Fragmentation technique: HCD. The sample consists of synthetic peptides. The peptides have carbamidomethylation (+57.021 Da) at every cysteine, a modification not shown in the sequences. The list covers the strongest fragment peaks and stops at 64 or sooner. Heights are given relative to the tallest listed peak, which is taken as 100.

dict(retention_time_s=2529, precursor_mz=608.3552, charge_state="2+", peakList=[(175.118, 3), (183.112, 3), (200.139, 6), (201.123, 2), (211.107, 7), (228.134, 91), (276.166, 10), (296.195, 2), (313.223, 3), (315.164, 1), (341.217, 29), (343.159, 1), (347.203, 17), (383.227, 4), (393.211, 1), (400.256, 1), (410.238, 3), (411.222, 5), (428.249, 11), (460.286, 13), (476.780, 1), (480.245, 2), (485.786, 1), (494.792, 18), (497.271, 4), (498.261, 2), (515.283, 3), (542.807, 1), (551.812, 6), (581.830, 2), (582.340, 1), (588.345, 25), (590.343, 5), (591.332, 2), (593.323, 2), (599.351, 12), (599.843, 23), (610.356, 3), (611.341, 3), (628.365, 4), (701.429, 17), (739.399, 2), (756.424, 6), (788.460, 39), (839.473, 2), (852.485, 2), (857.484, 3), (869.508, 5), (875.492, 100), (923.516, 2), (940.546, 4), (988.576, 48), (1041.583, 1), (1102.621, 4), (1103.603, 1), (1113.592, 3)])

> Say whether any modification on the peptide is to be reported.
No.

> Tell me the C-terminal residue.
Arginine, written R.

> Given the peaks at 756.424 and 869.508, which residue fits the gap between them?
Gap: 113.084 | Match: leucine or isoleucine (L/I) | Residue mass: 113.084

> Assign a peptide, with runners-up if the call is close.
LNISSLQIATR (99%)

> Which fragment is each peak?
175.118 -> y1 | 276.166 -> y2 | 347.203 -> y3 | 460.286 -> y4 | 588.345 -> y5 | 701.429 -> y6 | 788.460 -> y7 | 875.492 -> y8 | 988.576 -> y9 | 494.792 -> y9++ | 1102.621 -> y10 | 551.812 -> y10++ | 228.134 -> b2 | 341.217 -> b3 | 428.249 -> b4 | 515.283 -> b5 | 628.365 -> b6 | 756.424 -> b7 | 869.508 -> b8 | 940.546 -> b9 | 1041.583 -> b10 | 857.484 -> y8-H2O | 485.786 -> y9-H2O++ | 542.807 -> y10-H2O++ | 211.107 -> b2-NH3 | 410.238 -> b4-H2O | 411.222 -> b4-NH3 | 497.271 -> b5-H2O | 610.356 -> b6-H2O | 611.341 -> b6-NH3 | 739.399 -> b7-NH3 | 852.485 -> b8-NH3 | 923.516 -> b9-NH3 | 200.139 -> a2 | 313.223 -> a3 | 400.256 -> a4 | 599.351 -> p-H2O++ | 599.843 -> p-NH3++ | 183.112 -> IS-H2O internal | 201.123 -> IS internal | 315.164 -> NIS internal

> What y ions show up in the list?
y1, y2, y3, y4, y5, y6, y7, y8, y9 and y10.

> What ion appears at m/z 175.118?
The peak at m/z 175.118 is y1: the last residue (R), charge 1+.

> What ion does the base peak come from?
The peak at m/z 875.492 is the ion y8, which here means the last 8 residues (SSLQIATR), charge 1+.

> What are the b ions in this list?
b2, b3, b4, b5, b6, b7, b8, b9 and b10.